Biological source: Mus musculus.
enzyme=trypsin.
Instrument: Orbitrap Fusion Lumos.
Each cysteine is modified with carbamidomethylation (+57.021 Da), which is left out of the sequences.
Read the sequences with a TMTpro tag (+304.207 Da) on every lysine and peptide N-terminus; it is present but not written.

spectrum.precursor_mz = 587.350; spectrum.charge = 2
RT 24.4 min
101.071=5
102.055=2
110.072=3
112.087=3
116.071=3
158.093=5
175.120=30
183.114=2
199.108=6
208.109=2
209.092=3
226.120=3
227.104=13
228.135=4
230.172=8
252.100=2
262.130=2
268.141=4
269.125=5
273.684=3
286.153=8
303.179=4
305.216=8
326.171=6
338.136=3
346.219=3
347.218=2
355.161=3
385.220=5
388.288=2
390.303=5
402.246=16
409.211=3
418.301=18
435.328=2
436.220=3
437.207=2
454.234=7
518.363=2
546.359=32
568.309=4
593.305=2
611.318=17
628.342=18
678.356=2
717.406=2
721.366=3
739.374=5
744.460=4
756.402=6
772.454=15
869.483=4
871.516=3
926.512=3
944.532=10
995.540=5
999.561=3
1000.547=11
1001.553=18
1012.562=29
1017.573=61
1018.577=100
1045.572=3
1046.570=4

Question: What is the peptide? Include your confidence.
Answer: LQPEVQR
Assignment confidence: confident

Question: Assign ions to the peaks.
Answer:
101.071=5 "Imm-Q"
102.055=2 "Imm-E"
110.072=3 "?"
112.087=3 "Imm-R-NH3"
116.071=3 "?"
158.093=5 "y(1)-NH3"
175.120=30 "y(1)"
183.114=2 "?"
199.108=6 "?"
208.109=2 "?"
209.092=3 "?"
226.120=3 "?"
227.104=13 "?"
228.135=4 "?"
230.172=8 "?"
252.100=2 "?"
262.130=2 "?"
268.141=4 "?"
269.125=5 "?"
273.684=3 "?"
286.153=8 "y(2)-NH3"
303.179=4 "y(2)"
305.216=8 "whole tag"
326.171=6 "int(PEV)"
338.136=3 "?"
346.219=3 "?"
347.218=2 "?"
355.161=3 "int(QPE)"
385.220=5 "y(3)-NH3"
388.288=2 "?"
390.303=5 "a(1)"
402.246=16 "y(3)"
409.211=3 "?"
418.301=18 "b(1)"
435.328=2 "?"
436.220=3 "?"
437.207=2 "?"
454.234=7 "int(QPEV)"
518.363=2 "a(2)"
546.359=32 "b(2)"
568.309=4 "?"
593.305=2 "?"
611.318=17 "y(5)-NH3"
628.342=18 "y(5)"
678.356=2 "?"
717.406=2 "?"
721.366=3 "?"
739.374=5 "y(6)-NH3"
744.460=4 "a(4)"
756.402=6 "y(6)"
772.454=15 "b(4)"
869.483=4 "?"
871.516=3 "b(5)"
926.512=3 "?"
944.532=10 "?"
995.540=5 "?"
999.561=3 "?"
1000.547=11 "?"
1001.553=18 "?"
1012.562=29 "?"
1017.573=61 "?"
1018.577=100 "?"
1045.572=3 "?"
1046.570=4 "?"

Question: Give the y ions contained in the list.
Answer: y1, y2, y3, y5 and y6.